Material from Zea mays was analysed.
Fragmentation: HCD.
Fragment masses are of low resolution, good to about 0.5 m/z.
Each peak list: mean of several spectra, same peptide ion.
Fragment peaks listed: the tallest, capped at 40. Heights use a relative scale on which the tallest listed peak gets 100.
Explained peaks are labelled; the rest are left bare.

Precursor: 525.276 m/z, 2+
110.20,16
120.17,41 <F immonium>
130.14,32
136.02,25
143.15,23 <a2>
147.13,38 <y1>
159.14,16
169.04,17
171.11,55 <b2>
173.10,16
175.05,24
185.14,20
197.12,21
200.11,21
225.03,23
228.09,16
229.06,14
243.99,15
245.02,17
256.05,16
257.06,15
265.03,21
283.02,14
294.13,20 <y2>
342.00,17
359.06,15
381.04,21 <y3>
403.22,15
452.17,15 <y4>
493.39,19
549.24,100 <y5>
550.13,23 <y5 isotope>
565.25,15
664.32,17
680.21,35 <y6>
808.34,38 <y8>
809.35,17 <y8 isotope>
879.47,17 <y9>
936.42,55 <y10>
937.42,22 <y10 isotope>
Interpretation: LGAGAMPASFK
ID confidence: 99%
Matched intensity: 53%
Residues the ladder does not order: G4-A5